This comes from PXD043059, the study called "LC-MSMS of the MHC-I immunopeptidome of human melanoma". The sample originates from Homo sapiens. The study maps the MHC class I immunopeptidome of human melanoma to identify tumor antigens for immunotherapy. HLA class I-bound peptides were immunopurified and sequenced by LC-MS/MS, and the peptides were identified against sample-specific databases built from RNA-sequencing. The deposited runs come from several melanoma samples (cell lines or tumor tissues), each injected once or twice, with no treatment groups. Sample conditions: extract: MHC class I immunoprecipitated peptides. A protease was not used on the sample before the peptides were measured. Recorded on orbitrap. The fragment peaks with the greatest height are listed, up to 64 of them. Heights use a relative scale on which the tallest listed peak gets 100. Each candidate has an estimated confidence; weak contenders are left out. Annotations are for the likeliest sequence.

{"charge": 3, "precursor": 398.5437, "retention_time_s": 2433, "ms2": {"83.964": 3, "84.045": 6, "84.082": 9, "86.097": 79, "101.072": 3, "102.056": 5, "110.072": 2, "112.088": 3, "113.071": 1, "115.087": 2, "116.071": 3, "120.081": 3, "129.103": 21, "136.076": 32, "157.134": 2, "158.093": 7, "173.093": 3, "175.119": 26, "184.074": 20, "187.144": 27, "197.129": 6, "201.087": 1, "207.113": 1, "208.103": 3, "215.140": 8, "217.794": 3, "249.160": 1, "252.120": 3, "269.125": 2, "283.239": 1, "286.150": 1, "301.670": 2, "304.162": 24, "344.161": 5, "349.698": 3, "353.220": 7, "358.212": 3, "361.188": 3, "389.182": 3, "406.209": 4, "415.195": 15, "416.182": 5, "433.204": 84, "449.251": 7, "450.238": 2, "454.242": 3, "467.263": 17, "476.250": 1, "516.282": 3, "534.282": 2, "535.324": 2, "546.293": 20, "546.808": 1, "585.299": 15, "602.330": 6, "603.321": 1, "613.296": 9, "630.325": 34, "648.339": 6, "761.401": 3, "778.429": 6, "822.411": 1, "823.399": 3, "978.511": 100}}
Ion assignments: 84.045 = imm E-18; 84.082 = imm K-17; 86.097 = imm L/I; 102.056 = a1; 112.088 = imm R-17; 136.076 = imm Y; 158.093 = y1-17; 175.119 = y1; 208.103 = y3-18^2+; 215.140 = a2; 286.150 = y2-18; 304.162 = y2; 353.220 = b3-18; 406.209 = internal KNY; 415.195 = y3-18; 416.182 = y3-17; 433.204 = y3; 467.263 = b4-18; 476.250 = y7^2+; 546.293 = y4; 630.325 = b5-18; 648.339 = b5; 823.399 = y6
Rank 1: EIKNYIEER
Confidence in the match: near certain, 99%
Modifications: none | Formula: C52H84N14O18 | Precursor mass error: +0.4 ppm | Explained intensity: 58% | Backbone bonds with an ion: 6 of 8 | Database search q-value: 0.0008 | Protein match: Guanine nucleotide-binding protein G(I)/G(S)/G(O) subunit gamma-11 (GNG11, P61952) | Species: Homo sapiens